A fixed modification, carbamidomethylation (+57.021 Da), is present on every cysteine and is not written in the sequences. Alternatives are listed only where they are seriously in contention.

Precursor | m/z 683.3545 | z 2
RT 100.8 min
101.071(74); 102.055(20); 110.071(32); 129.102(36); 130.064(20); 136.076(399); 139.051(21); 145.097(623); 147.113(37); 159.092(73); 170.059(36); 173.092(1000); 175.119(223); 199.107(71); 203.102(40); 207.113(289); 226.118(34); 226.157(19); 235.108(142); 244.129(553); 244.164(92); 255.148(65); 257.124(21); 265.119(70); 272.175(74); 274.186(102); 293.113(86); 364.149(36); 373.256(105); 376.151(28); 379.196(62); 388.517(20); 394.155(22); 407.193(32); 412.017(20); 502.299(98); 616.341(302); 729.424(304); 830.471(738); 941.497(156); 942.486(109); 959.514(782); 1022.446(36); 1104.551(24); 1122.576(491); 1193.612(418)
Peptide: TAAYETLNEVVR
Match confidence: very high
PTMs: none | Formula: C59H96N16O21 | Calculated mass: 1364.6936 Da | Precursor mass error: +0.6 ppm | Share of listed intensity explained: 89% | Backbone bonds with an ion: 10 of 11 | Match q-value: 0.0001 | Order not shown by the fragments: T1-A2
Labelled peaks:
175.119 → y1 +R
274.186 → y2 +V
373.256 → y3 +V
502.299 → y4 +E
616.341 → y5 +N
729.424 → y6 +L
830.471 → y7 +T
959.514 → y8 +E
1122.576 → y9 +Y
1193.612 → y10 +A
173.092 → b2 +TA
244.129 → b3 +A
407.193 → b4 +Y
941.497 → y8-H2O
942.486 → y8-NH3
226.118 → b3-H2O
145.097 → a2
379.196 → a4
207.113 → internal AY-CO
235.108 → internal AY
265.119 → internal YE-CO
293.113 → internal YE
364.149 → internal AYE
102.055 → immonium E
136.076 → immonium Y

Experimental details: Digestion was done with trypsin. Mass spectrometer: Q Exactive.